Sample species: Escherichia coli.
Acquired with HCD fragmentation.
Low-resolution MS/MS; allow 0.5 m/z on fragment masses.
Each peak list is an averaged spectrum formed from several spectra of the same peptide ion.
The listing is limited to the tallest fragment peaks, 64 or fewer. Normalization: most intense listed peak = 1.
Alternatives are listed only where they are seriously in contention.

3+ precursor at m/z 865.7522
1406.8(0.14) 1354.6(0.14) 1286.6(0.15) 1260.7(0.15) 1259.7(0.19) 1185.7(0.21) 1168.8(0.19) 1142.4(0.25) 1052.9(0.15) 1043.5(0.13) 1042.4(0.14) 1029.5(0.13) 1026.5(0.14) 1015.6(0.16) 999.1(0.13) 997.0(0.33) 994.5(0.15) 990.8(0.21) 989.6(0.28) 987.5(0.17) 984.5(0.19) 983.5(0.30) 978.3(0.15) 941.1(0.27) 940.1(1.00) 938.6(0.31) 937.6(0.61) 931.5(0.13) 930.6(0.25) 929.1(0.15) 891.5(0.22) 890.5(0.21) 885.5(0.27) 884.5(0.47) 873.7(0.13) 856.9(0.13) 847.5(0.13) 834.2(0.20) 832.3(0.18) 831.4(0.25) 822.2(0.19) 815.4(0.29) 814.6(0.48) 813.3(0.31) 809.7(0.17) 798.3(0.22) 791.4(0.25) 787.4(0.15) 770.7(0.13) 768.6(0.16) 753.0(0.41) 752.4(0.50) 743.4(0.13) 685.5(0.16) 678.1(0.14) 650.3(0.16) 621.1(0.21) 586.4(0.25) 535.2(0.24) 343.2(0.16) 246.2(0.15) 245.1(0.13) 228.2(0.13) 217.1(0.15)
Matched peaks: 228.2 -> y2-H2O; 246.2 -> y2; 343.2 -> y3-H2O; 535.2 -> y5; 650.3 -> y6; 678.1 -> y13^2+; 787.4 -> a8; 813.3 -> y7; 847.5 -> b17-H2O^2+; 856.9 -> b17^2+; 884.5 -> y8; 885.5 -> y8 13C; 983.5 -> y9; 984.5 -> y9 13C; 1142.4 -> b11; 1354.6 -> y13
Likeliest peptide: SVANSQDIDLVVDANAVAYN(deam)SSDVK
Confidence: very strong
Calculated monoisotopic mass: 2594.2348 Da
Intensity explained: 23%
Backbone bonds with an ion: 8 of 24
Taxon: Escherichia coli
Stretches of unproven order: S1-V11, D13-A16, S21-D23, V24-K25